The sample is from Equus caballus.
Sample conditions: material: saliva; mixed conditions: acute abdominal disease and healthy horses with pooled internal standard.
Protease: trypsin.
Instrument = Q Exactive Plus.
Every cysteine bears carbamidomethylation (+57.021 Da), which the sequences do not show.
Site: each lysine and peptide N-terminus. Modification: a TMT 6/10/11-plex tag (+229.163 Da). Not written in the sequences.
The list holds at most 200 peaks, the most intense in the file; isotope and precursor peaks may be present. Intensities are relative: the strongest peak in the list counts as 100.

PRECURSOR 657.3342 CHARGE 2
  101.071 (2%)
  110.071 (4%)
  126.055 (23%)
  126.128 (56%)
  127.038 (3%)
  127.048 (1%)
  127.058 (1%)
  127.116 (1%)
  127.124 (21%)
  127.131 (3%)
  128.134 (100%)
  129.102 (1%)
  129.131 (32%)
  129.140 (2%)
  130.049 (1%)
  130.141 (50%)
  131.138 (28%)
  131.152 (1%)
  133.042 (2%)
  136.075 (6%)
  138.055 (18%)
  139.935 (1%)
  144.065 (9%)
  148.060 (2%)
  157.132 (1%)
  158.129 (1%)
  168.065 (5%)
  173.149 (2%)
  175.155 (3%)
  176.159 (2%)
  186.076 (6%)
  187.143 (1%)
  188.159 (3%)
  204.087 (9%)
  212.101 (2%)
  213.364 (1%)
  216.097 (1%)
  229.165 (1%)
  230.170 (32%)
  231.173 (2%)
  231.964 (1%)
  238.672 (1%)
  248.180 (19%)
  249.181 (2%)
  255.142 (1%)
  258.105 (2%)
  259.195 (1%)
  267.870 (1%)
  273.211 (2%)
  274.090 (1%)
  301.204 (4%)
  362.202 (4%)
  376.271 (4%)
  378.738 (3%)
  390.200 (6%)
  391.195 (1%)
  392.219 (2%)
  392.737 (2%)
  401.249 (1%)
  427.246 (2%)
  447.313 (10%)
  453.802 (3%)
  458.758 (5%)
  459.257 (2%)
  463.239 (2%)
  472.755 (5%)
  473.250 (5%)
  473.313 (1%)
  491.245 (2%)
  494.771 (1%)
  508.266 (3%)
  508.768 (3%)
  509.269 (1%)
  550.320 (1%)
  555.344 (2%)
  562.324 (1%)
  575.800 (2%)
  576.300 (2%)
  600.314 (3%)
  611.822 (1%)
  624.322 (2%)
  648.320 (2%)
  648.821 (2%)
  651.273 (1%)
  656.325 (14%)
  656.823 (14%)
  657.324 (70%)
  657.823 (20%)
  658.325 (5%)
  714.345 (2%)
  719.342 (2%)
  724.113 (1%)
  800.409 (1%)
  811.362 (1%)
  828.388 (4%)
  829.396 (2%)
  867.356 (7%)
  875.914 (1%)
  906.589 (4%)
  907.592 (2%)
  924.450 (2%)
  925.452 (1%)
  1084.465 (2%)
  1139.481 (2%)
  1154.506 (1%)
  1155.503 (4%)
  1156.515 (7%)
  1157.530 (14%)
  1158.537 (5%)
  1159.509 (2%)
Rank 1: CTCTDAK (unlikely)
Precursor neutral mass: 1312.654 Da
Peak assignments:
126.128,reporter
127.124,reporter
127.131,reporter
128.134,reporter
129.131,reporter
129.140,reporter
130.141,reporter
131.138,reporter
133.042,immonium C(cam)
230.170,cleaved tag
231.173,cleaved tag M+1
362.202,a1
376.271,y1
390.200,b1
447.313,y2
491.245,b2
648.320,parent-H2O 2+
648.821,parent-NH3 2+
651.273,b3
867.356,b5
924.450,y6
925.452,y6 M+1